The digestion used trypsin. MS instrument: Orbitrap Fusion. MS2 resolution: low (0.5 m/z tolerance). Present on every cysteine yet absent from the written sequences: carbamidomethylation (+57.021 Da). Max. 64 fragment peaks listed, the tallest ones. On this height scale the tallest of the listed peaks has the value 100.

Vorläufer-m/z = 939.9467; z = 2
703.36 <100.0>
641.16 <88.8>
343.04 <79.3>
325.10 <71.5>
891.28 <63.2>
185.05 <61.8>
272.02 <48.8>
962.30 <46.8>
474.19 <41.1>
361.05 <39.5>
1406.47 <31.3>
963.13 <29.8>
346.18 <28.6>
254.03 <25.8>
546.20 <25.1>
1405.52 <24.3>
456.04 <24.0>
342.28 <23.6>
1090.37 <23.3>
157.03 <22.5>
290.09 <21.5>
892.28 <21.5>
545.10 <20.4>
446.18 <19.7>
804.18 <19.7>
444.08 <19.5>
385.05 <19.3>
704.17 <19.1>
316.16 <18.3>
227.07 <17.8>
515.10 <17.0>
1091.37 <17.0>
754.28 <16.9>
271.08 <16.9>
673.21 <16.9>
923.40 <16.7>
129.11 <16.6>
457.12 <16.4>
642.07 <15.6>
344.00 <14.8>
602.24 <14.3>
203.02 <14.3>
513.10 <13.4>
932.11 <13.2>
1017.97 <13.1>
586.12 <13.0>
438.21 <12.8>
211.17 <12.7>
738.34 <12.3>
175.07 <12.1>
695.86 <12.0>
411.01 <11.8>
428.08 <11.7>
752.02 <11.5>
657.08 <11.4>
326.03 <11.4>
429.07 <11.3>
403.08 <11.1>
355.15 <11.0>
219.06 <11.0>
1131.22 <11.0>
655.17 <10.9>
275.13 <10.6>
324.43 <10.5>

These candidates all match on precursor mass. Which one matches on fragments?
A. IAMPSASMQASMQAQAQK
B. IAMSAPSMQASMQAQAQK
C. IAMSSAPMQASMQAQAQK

Candidate B, IAMSAPSMQASMQAQAQK.

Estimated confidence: 0.99
Fragment annotation: y2 (275.13), y3 (346.18), y4 (474.19), y5 (545.10), y6 (673.21), y7 (804.18), y8 (891.28), y9 (962.30), y10 (1090.37), y13 2+ (703.36), b2 (185.05), b3 (316.16), b4 (403.08), b4-H2O (385.05), a2 (157.03), a5 (446.18), b5-H2O or y4-H2O (456.04), y6-H2O or y12 2+ (655.17), y13 or b14 (1405.52), y8 M+1 (892.28), y9 M+1 (963.13), y10 M+1 (1091.37)